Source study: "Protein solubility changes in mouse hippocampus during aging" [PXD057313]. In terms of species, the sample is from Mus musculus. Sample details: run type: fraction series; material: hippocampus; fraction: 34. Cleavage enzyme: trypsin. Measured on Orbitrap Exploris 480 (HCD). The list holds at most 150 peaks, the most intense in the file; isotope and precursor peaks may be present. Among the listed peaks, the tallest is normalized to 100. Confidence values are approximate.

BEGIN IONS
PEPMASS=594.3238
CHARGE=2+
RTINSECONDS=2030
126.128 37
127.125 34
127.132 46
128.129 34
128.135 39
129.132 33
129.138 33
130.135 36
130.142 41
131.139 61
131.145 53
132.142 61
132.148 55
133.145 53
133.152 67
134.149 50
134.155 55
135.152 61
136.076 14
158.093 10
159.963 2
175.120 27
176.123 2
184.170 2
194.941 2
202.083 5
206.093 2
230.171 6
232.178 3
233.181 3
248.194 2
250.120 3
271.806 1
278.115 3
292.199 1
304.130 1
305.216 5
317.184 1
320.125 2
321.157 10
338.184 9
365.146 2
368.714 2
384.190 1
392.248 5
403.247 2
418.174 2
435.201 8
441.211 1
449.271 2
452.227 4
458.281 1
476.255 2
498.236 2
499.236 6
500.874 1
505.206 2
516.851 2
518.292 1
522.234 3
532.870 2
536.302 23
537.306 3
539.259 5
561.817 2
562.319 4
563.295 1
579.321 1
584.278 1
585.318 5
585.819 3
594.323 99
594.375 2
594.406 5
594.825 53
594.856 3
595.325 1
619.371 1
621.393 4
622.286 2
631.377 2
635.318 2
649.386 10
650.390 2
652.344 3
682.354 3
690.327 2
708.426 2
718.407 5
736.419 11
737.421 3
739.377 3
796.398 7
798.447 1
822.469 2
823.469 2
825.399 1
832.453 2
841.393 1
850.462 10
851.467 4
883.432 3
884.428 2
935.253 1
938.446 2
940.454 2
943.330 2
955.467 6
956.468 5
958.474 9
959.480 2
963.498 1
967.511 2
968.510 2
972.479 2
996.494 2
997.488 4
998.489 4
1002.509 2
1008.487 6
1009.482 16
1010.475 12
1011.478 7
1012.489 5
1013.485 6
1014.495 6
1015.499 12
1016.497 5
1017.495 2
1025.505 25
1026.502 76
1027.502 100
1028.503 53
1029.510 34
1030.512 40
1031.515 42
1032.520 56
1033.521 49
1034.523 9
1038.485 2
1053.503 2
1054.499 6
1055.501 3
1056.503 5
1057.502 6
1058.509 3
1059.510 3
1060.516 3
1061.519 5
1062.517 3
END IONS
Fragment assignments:
* 175.120 = y1 +R
* 338.184 = y2 +Y
* 452.227 = y3 +N
* 539.259 = y4 +S
* 652.344 = y5 +I
* 739.377 = y6 +S
* 796.398 = y7 +G
* 392.248 = b1 +(tmtpro)-S
* 449.271 = b2 +G
* 536.302 = b3 +S
* 649.386 = b4 +I
* 736.419 = b5 +S
* 850.462 = b6 +N
* 158.093 = y1-NH3
* 321.157 = y2-NH3
* 435.201 = y3-NH3
* 522.234 = y4-NH3
* 635.318 = y5-NH3
* 518.292 = b3-H2O
* 631.377 = b4-H2O
* 718.407 = b5-H2O
* 832.453 = b6-H2O
* 996.494 = b7-NH3
* 621.393 = a4
* 708.426 = a5
* 822.469 = a6
* 585.318 = prec-H2O 2+
* 594.323 = prec 2+
* 365.146 = internal SNY
* 136.076 = immonium Y
* 305.216 = whole tag
* 126.128 = reporter
* 127.125 = reporter
* 127.132 = reporter
* 128.129 = reporter
* 128.135 = reporter
* 129.132 = reporter
* 129.138 = reporter
* 130.135 = reporter
* 130.142 = reporter
* 131.139 = reporter
* 131.145 = reporter
* 132.142 = reporter
* 132.148 = reporter
* 133.145 = reporter
* 133.152 = reporter
* 134.149 = reporter
* 134.155 = reporter
* 135.152 = reporter
* 176.123 = y1 13C
* 537.306 = b3 13C
* 585.819 = prec-H2O 2+ 13C
* 594.825 = prec 2+ 13C
* 595.325 = prec 2+ 13C2
* 650.390 = b4 13C
* 737.421 = b5 13C
* 823.469 = a6 13C
* 851.467 = b6 13C
Peptide: (tmtpro)-SGSISNYR
Chance of being right: 99%
Alternative assignments: none in contention
Modifications: a TMTpro tag on the N-terminus | Molecular formula: C44[13C]7H83N13[15N]2O17 | Mass error: +5.3 ppm | Bond coverage: 7 of 7 | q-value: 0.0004 | Protein: 5'-AMP-activated protein kinase catalytic subunit alpha-1 (Prkaa1, Q5EG47) | Location: 494-501 | Taxon: Mus musculus